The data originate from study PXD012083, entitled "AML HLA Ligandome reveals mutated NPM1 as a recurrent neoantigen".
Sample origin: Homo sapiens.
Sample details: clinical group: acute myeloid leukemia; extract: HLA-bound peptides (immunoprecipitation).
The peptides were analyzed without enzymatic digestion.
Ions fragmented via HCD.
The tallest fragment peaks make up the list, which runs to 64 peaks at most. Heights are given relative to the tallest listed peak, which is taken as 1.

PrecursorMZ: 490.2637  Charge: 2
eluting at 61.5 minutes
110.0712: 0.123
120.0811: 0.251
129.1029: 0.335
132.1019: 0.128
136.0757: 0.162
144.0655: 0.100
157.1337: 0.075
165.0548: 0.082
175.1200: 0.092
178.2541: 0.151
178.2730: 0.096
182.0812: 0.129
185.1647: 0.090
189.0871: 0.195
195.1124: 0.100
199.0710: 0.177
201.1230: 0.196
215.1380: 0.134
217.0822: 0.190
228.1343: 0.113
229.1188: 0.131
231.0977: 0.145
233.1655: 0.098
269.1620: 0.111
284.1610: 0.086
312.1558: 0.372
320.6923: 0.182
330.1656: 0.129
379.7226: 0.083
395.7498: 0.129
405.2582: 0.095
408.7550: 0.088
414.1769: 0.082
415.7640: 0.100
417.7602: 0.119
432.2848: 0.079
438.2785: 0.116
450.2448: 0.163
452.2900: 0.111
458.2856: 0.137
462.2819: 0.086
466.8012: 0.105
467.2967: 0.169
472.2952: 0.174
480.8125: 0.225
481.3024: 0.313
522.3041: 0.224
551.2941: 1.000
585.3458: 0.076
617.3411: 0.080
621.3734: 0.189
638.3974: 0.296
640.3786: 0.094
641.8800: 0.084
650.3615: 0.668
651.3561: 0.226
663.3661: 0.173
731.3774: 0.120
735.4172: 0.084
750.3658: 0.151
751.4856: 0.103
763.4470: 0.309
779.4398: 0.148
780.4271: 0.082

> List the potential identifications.
1. DTLVTGFAR (confident, 99%)

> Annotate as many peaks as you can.
120.0811 imm F | 175.1200 y1 | 189.0871 a2 | 199.0710 b2-H2O | 217.0822 b2 | 312.1558 b3-H2O | 330.1656 b3 | 450.2448 y4 | 551.2941 y5 | 650.3615 y6 | 763.4470 y7

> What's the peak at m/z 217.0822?
m/z: 217.0822 | Ion: b2 | Description: the first 2 residues (DT), charge 1+

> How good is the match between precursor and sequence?
That is an error of -0.6 ppm, since the calculated m/z is 490.2640.

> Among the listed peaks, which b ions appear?
b2 and b3.